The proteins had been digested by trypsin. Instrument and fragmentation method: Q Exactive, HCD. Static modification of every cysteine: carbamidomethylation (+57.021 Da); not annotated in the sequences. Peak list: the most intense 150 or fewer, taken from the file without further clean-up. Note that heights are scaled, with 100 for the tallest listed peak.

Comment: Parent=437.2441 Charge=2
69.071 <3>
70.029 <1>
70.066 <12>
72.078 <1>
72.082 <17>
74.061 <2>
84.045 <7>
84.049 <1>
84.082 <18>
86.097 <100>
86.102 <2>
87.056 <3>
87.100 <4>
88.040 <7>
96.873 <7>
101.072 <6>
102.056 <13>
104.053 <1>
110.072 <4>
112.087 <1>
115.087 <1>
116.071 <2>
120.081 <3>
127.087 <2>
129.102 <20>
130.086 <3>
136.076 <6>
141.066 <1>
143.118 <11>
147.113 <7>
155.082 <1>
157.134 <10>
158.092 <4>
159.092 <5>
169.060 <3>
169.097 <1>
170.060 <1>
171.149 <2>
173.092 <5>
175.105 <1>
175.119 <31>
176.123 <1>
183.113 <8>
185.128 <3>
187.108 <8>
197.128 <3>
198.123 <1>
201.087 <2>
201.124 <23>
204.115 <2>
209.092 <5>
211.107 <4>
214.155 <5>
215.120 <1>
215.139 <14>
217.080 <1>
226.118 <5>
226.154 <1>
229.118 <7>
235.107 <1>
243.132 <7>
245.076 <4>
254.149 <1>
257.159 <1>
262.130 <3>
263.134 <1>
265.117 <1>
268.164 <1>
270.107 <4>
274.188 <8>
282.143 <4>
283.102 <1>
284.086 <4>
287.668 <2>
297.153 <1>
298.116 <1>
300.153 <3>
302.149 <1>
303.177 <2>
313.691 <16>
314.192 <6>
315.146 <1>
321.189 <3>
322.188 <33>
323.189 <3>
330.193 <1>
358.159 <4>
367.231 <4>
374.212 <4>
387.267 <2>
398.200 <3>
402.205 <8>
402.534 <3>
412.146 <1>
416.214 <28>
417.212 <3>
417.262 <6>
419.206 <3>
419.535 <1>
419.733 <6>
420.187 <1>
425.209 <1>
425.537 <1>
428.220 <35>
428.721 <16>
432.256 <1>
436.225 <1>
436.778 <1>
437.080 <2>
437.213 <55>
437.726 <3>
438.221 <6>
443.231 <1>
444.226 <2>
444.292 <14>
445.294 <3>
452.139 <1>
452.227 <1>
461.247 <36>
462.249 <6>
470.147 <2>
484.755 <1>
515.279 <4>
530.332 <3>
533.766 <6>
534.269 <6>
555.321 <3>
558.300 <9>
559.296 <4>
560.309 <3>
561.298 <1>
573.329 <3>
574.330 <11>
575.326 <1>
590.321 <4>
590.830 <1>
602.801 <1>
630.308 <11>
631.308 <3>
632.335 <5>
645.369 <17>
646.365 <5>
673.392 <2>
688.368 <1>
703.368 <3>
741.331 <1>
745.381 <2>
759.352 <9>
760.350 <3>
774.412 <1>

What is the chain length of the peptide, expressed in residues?
It contains 8 residues.

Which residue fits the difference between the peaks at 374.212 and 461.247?
The gap amounts to 87.035; the matching residue is serine (S) at residue mass 87.032.

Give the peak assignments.
175.12 (y1 +R); 303.18 (y2 +Q); 374.21 (y3 +A); 461.25 (y4 +S); 574.33 (y5 +I); 287.67 (y5(2+)); 645.37 (y6 +A); 229.12 (b2 +EV); 300.15 (b3 +A); 158.09 (y1-NH3); 443.23 (y4-H2O); 444.23 (y4-NH3); 211.11 (b2-H2O); 282.14 (b3-H2O); 102.06 (a1); 201.12 (a2); 72.08 (immonium V); 84.05 (immonium E-H2O); 86.10 (immonium L/I); 101.07 (immonium Q); 112.09 (immonium R-NH3); 87.10 (immonium L/I iso1); 176.12 (y1 iso1); 462.25 (y4 iso1)

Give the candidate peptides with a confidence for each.
EVAISAQR
Chance of being right: 99%
Further peaks fit a co-eluting peptide: IEDVPGDK, 2+, precursor 436.72. Ions: 147.11 (y1); 243.13 (b2); 358.16 (b3); 416.21 (y4); 515.28 (y5); 630.31 (y6); 759.35 (y7)